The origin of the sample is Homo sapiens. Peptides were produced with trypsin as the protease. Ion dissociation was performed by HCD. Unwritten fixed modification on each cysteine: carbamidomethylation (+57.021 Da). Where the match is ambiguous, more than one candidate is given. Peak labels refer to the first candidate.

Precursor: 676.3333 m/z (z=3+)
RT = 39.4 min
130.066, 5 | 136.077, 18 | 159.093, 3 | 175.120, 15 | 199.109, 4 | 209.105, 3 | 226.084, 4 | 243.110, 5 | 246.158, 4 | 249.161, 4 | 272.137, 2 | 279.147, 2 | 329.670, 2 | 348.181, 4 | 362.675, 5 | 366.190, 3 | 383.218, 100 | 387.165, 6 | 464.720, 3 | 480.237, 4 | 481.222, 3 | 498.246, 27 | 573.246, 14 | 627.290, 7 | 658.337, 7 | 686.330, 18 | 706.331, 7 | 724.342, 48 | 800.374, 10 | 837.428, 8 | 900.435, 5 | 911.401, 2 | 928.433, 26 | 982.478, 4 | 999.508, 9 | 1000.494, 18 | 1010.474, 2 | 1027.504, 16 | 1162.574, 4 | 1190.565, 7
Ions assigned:
y1 +R	175.12
y2 +A	246.16
y3 +H	383.22
y4 +N(deam)	498.25
y5 +E	627.29
y6 +P	724.34
y6^2	362.68
y7 +L	837.43
y8 +Y	1000.49
b2 +DR	272.14
b3 +D	387.17
b4 +W	573.25
b5 +I	686.33
b6 +N	800.37
b7 +Q	928.43
b7^2	464.72
b8 +V	1027.50
b9 +Y	1190.57
y3-NH3	366.19
y4-H2O	480.24
y4-NH3	481.22
y6-H2O	706.33
y8-H2O	982.48
b7-NH3	911.40
b8-NH3	1010.47
a5	658.34
a7	900.44
a8	999.51
a9	1162.57
internal HA	209.11
internal NQ	243.11
Imm-Y	136.08
Imm-W	159.09
Best match: DRDWINQVYLPEN(deam)HAR
Certainty: firm
Next best: n/a
Modified residues: deamidation on N13 | Intensity explained: 94% | Backbone bonds with an ion: 14 of 15 | Protein: 1-aminocyclopropane-1-carboxylate synthase-like protein 1 (ACCS, Q96QU6) | Location: 369-384 | Neutral mass: 2025.978 Da